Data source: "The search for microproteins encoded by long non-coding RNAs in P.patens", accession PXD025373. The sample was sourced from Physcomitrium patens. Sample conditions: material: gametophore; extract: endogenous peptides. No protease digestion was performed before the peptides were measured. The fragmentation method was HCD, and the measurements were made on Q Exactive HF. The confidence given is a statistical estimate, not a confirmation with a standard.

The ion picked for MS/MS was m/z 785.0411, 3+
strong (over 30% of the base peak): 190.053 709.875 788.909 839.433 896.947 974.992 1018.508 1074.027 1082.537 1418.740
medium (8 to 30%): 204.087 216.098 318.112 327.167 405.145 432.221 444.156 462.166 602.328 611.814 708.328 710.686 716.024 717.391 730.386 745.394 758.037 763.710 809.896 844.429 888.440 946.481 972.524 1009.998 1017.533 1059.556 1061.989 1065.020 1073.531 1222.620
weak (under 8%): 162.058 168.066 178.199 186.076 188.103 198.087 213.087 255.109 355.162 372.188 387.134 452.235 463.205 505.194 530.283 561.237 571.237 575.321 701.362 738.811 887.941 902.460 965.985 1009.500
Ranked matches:
- [Acetyl]-M[Oxidation]QSGVDTSAPVYSKNGAAVREQ (near certain, 99%)
Modified residues: acetylation on the N-terminus and oxidation on M1
Theoretical neutral mass: 2352.1016 Da
Matched intensity: 81%
Cleavages seen: 16 of 21
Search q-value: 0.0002
Stretches of unproven order: P10-V11, G16-A17, A18-V19, R20-Q22
Explained peaks: y17++ at 896.947, b1 at 190.053, y19++ at 974.992, y13++ at 709.875, y20++ at 1018.508, y16++ at 839.433, y13 at 1418.740, y21-NH3++ at 1074.027, y21++ at 1082.537, y15++ at 788.909, b4-H2O at 444.156, y8 at 844.429, b2 at 318.112, y14++ at 745.394, y18++ at 946.481, y10 at 1059.556, b3 at 405.145, int QS at 216.098, y11 at 1222.620, b4 at 462.166, y7 at 730.386, y17-NH3++ at 888.440, y21-H2O++ at 1073.531, y11++ at 611.814, y20-NH3++ at 1009.998, y9 at 972.524, precursor-CH4SO+++ at 763.710, y5 at 602.328, y3 at 432.221, y10++ at 530.283, y17-H2O++ at 887.941, y13-NH3++ at 701.362, int QS-CO at 188.103, int QSGV at 372.188, y20-H2O++ at 1009.500, int PVYSK at 575.321, b5 at 561.237, a1 at 162.058, b3-H2O at 387.134, int QS-H2O at 198.087, y19-H2O++ at 965.985